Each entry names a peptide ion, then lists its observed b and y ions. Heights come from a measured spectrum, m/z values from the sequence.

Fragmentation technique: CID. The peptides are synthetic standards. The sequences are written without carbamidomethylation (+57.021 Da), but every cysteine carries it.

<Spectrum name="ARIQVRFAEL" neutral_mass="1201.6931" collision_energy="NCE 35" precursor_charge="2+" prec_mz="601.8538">
<data>
<ion MZ="228.146" intensity="81" ann="b2"/>
<ion MZ="261.145" intensity="12" ann="y2"/>
<ion MZ="318.179" intensity="72" ann="y5++"/>
<ion MZ="332.182" intensity="16" ann="y3"/>
<ion MZ="341.230" intensity="56" ann="b3"/>
<ion MZ="362.732" intensity="220" ann="b6++"/>
<ion MZ="436.267" intensity="124" ann="b7++"/>
<ion MZ="469.288" intensity="103" ann="b4"/>
<ion MZ="471.785" intensity="524" ann="b8++"/>
<ion MZ="479.250" intensity="96" ann="y4"/>
<ion MZ="488.285" intensity="104" ann="y8++"/>
<ion MZ="536.307" intensity="1000" ann="b9++"/>
<ion MZ="566.335" intensity="71" ann="y9++"/>
<ion MZ="568.357" intensity="54" ann="b5"/>
<ion MZ="635.351" intensity="83" ann="y5"/>
<ion MZ="724.458" intensity="22" ann="b6"/>
<ion MZ="734.420" intensity="90" ann="y6"/>
<ion MZ="862.478" intensity="128" ann="y7"/>
<ion MZ="871.526" intensity="10" ann="b7"/>
<ion MZ="942.563" intensity="26" ann="b8"/>
<ion MZ="975.562" intensity="242" ann="y8"/>
<ion MZ="1071.606" intensity="13" ann="b9"/>
</data>
</Spectrum>

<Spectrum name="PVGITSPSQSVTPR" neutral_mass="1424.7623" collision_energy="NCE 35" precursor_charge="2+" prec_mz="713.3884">
<data>
<ion MZ="254.150" intensity="109" ann="b3"/>
<ion MZ="272.172" intensity="109" ann="y2"/>
<ion MZ="367.234" intensity="166" ann="b4"/>
<ion MZ="373.219" intensity="143" ann="y3"/>
<ion MZ="436.235" intensity="34" ann="y8++"/>
<ion MZ="468.282" intensity="101" ann="b5"/>
<ion MZ="472.288" intensity="20" ann="y4"/>
<ion MZ="479.751" intensity="13" ann="y9++"/>
<ion MZ="530.275" intensity="18" ann="y10++"/>
<ion MZ="555.314" intensity="141" ann="b6"/>
<ion MZ="559.320" intensity="82" ann="y5"/>
<ion MZ="586.817" intensity="5" ann="y11++"/>
<ion MZ="615.328" intensity="52" ann="y12++"/>
<ion MZ="652.366" intensity="15" ann="b7"/>
<ion MZ="664.862" intensity="30" ann="y13++"/>
<ion MZ="687.378" intensity="25" ann="y6"/>
<ion MZ="739.398" intensity="6" ann="b8"/>
<ion MZ="774.410" intensity="38" ann="y7"/>
<ion MZ="867.457" intensity="41" ann="b9"/>
<ion MZ="871.463" intensity="838" ann="y8"/>
<ion MZ="954.489" intensity="18" ann="b10"/>
<ion MZ="958.495" intensity="590" ann="y9"/>
<ion MZ="1053.557" intensity="102" ann="b11"/>
<ion MZ="1059.543" intensity="1000" ann="y10"/>
<ion MZ="1154.605" intensity="119" ann="b12"/>
<ion MZ="1172.627" intensity="46" ann="y11"/>
<ion MZ="1229.648" intensity="324" ann="y12"/>
<ion MZ="1251.658" intensity="5" ann="b13"/>
<ion MZ="1328.717" intensity="11" ann="y13"/>
</data>
</Spectrum>

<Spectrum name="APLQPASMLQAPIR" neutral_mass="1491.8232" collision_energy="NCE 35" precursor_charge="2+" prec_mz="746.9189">
<data>
<ion MZ="282.181" intensity="24" ann="b3"/>
<ion MZ="288.203" intensity="7" ann="y2"/>
<ion MZ="385.256" intensity="51" ann="y3"/>
<ion MZ="410.240" intensity="162" ann="b4"/>
<ion MZ="414.742" intensity="2" ann="y7++"/>
<ion MZ="456.293" intensity="62" ann="y4"/>
<ion MZ="458.258" intensity="9" ann="y8++"/>
<ion MZ="507.293" intensity="15" ann="b5"/>
<ion MZ="542.303" intensity="65" ann="y10++"/>
<ion MZ="578.330" intensity="13" ann="b6"/>
<ion MZ="584.352" intensity="58" ann="y5"/>
<ion MZ="606.332" intensity="22" ann="y11++"/>
<ion MZ="662.874" intensity="25" ann="y12++"/>
<ion MZ="665.362" intensity="12" ann="b7"/>
<ion MZ="697.436" intensity="61" ann="y6"/>
<ion MZ="711.400" intensity="61" ann="y13++"/>
<ion MZ="796.402" intensity="14" ann="b8"/>
<ion MZ="828.476" intensity="55" ann="y7"/>
<ion MZ="909.486" intensity="10" ann="b9"/>
<ion MZ="915.508" intensity="62" ann="y8"/>
<ion MZ="986.545" intensity="47" ann="y9"/>
<ion MZ="1037.545" intensity="34" ann="b10"/>
<ion MZ="1083.598" intensity="1000" ann="y10"/>
<ion MZ="1108.582" intensity="31" ann="b11"/>
<ion MZ="1205.635" intensity="5" ann="b12"/>
<ion MZ="1211.656" intensity="42" ann="y11"/>
<ion MZ="1318.719" intensity="13" ann="b13"/>
<ion MZ="1324.741" intensity="24" ann="y12"/>
</data>
</Spectrum>

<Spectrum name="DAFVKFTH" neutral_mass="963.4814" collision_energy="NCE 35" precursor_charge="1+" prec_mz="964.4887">
<data>
<ion MZ="334.140" intensity="237" ann="b3"/>
<ion MZ="404.193" intensity="65" ann="y3"/>
<ion MZ="433.208" intensity="228" ann="b4"/>
<ion MZ="532.288" intensity="241" ann="y4"/>
<ion MZ="561.303" intensity="93" ann="b5"/>
<ion MZ="631.356" intensity="131" ann="y5"/>
<ion MZ="708.372" intensity="763" ann="b6"/>
<ion MZ="778.425" intensity="106" ann="y6"/>
<ion MZ="809.419" intensity="1000" ann="b7"/>
<ion MZ="849.462" intensity="364" ann="y7"/>
</data>
</Spectrum>

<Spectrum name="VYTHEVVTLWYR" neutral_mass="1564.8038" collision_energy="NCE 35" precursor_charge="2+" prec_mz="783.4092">
<data>
<ion MZ="263.139" intensity="27" ann="b2"/>
<ion MZ="338.182" intensity="119" ann="y2"/>
<ion MZ="364.187" intensity="22" ann="b3"/>
<ion MZ="365.182" intensity="11" ann="b6++"/>
<ion MZ="414.716" intensity="3" ann="b7++"/>
<ion MZ="419.235" intensity="7" ann="y6++"/>
<ion MZ="465.240" intensity="32" ann="b8++"/>
<ion MZ="468.769" intensity="7" ann="y7++"/>
<ion MZ="501.246" intensity="109" ann="b4"/>
<ion MZ="521.782" intensity="6" ann="b9++"/>
<ion MZ="524.262" intensity="366" ann="y3"/>
<ion MZ="533.290" intensity="1" ann="y8++"/>
<ion MZ="601.819" intensity="957" ann="y9++"/>
<ion MZ="630.288" intensity="476" ann="b5"/>
<ion MZ="637.346" intensity="244" ann="y4"/>
<ion MZ="652.343" intensity="1000" ann="y10++"/>
<ion MZ="696.353" intensity="17" ann="b11++"/>
<ion MZ="729.357" intensity="425" ann="b6"/>
<ion MZ="733.875" intensity="289" ann="y11++"/>
<ion MZ="738.393" intensity="682" ann="y5"/>
<ion MZ="828.425" intensity="314" ann="b7"/>
<ion MZ="837.462" intensity="829" ann="y6"/>
<ion MZ="929.473" intensity="90" ann="b8"/>
<ion MZ="936.530" intensity="940" ann="y7"/>
<ion MZ="1042.557" intensity="123" ann="b9"/>
<ion MZ="1065.573" intensity="929" ann="y8"/>
<ion MZ="1202.632" intensity="247" ann="y9"/>
<ion MZ="1228.636" intensity="87" ann="b10"/>
<ion MZ="1303.679" intensity="161" ann="y10"/>
<ion MZ="1391.699" intensity="38" ann="b11"/>
<ion MZ="1466.743" intensity="2" ann="y11"/>
</data>
</Spectrum>